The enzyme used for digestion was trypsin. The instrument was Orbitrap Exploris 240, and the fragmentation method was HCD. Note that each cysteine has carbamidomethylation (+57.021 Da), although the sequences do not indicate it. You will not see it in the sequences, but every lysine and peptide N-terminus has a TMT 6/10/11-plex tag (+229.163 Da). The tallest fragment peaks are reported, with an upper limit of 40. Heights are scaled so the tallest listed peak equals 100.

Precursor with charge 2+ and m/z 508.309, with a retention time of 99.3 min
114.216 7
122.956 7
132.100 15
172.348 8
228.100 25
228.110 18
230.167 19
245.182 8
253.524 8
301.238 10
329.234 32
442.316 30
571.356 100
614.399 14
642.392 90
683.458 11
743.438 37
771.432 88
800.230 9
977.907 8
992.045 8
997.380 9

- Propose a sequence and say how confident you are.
  - VLEAELL (almost certain)

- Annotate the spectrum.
  132.100: y1, 230.167: cleaved tag, 245.182: y2, 301.238: a1, 329.234: b1, 442.316: b2, 571.356: b3, 614.399: a4, 642.392: b4, 743.438: a5, 771.432: b5

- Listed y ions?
  y1 and y2.

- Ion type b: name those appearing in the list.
  b1, b2, b3, b4 and b5.

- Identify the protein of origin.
  Neurofilament light polypeptide (Nefl, P08551), residues 117 to 123.

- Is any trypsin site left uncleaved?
  Zero.